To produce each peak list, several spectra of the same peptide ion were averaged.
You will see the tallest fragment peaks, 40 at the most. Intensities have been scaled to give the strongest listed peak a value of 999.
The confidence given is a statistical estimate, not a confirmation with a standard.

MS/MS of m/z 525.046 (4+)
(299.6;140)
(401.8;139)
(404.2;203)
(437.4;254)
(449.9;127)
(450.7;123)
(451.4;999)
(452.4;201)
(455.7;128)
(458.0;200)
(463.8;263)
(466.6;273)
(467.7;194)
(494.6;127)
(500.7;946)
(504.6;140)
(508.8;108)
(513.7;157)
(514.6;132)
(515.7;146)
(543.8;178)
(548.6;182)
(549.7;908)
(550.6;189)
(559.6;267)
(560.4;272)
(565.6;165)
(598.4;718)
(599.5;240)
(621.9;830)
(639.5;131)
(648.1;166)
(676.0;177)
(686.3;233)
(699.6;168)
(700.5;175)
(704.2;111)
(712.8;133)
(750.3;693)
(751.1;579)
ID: [iTRAQ8plex]-VVGLEGHVM[Oxidation]EQFK[iTRAQ8plex]
Assignment confidence: confident
Could also be: n/a
Elemental formula: C80[13C]14H153N23[15N]2O26S; Calculated mass: 2096.1550 Da
Annotation: 451.4 y1 +K[iTRAQ8plex] | 598.4 y2 +F | 404.2 b1 +[iTRAQ8plex]-V | 560.4 b3 +VG | 548.6 b8^2 | 621.9 b9^2 +M[Oxidation] | 686.3 b10^2 +E | 750.3 b11^2 +Q | 452.4 y1 iso1 | 599.5 y2 iso1

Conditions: Source organism: Arabidopsis thaliana. The spectra were recorded with CID fragmentation. Fragments were measured at unit resolution, so match them within 0.5 m/z.